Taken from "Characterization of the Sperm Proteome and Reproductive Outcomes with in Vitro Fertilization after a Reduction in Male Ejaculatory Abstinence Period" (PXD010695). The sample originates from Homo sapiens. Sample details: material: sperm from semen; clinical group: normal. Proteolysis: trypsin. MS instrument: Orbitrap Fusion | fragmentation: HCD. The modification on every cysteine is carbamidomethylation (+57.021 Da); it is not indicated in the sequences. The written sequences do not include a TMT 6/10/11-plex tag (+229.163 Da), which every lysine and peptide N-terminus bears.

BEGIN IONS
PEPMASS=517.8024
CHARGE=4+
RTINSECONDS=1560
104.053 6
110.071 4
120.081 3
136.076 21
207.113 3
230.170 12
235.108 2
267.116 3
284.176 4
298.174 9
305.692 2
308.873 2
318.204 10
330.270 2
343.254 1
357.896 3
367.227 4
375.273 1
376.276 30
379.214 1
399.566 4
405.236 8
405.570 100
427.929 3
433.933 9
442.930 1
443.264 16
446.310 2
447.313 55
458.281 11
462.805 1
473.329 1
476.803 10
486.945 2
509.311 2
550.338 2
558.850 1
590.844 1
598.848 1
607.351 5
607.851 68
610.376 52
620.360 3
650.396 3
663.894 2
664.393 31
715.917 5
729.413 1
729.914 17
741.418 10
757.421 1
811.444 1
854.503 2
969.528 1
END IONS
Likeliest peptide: LDHKFDLMYAK
Estimated probability: 0.99
Modified residues: only the fixed ones
Explained intensity: 88%
Backbone bonds with an ion: 10 of 10
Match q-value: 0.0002
Fragment matches:
M immonium	104.053
H immonium	110.071
F immonium	120.081
Y immonium	136.076
internal-YA-CO	207.113
cleaved tag	230.170
internal-YA	235.108
b3++	298.174
y3++	305.692
b4+++	318.204
b1	343.254
b5+++	367.227
y1	376.276
b6+++	405.570
b7+++	443.264
y2	447.313
b2	458.281
b4++	476.803
b8+++	486.945
b5++	550.338
b6-H2O++	598.848
b6++	607.851
y3	610.376
internal-KFD	620.360
b7++	664.393
b8++	729.914
y4	741.418
internal-DHKF	757.421
b9++	811.444
y5	854.503
y6	969.528